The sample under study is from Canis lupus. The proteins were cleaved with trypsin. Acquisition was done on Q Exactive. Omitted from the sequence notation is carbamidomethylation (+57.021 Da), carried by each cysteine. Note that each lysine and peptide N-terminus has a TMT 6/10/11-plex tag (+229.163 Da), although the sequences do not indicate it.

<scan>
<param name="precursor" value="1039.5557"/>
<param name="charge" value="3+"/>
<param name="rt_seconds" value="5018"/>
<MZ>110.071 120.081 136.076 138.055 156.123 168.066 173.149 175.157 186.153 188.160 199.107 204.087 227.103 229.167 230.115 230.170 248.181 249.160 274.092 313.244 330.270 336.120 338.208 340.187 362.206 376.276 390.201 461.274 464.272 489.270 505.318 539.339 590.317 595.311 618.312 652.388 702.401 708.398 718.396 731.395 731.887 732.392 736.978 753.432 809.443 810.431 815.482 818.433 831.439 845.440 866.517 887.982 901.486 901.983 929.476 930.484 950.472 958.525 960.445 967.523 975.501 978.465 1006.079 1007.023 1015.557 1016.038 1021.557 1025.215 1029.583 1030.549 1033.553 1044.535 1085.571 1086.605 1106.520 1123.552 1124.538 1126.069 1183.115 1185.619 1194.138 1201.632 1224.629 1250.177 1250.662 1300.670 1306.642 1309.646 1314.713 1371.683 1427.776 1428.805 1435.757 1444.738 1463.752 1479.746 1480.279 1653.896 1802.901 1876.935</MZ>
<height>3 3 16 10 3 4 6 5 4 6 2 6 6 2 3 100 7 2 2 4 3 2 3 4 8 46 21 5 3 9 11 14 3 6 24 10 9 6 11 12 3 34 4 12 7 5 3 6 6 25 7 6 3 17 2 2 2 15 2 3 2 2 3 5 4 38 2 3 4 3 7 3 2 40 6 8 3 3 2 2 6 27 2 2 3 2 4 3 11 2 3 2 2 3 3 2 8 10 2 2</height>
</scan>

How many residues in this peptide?
Length: 20 residues.

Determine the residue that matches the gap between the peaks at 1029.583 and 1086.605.
The match is glycine (G): gap 57.022, residue mass 57.021.

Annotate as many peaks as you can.
230.17 intact tag | 376.28 y1 | 1086.61 y7 | 1016.04 b13++ | 732.39 b8++ | 1201.63 y8 | 845.44 b10++ | 618.31 b3 | 390.20 b1 | 901.98 b11++ | 136.08 immonium Y | 958.53 b12++ | 731.40 b4 | 753.43 y4 | 505.32 y2 | 1314.71 y9 | 652.39 y3 | 1653.90 y12 | 489.27 b2 | 362.21 a1 | 1033.55 prec-H2O+++ | 866.52 y5 | 818.43 b5 | 227.10 int PE | 1106.52 b7 | 1007.02 b13-H2O++ | 461.27 a2 | 1029.58 y6 | 340.19 int PEI | 1006.08 y13++ | 1126.07 b15++ | 120.08 immonium F | 590.32 a3 | 960.45 b6-H2O | 1224.63 b17-NH3++ | 199.11 int PE-CO | 978.47 b6 | 336.12 int N(deam)GY | 1250.18 y17++

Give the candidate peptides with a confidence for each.
CVEISCQKPEIIN(deam)GYLTFEK
Estimated confidence: 0.99

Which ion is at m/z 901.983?
The signal at m/z 901.983 is annotated b11++: the first 11 residues (CVEISCQKPEI), charge 2+.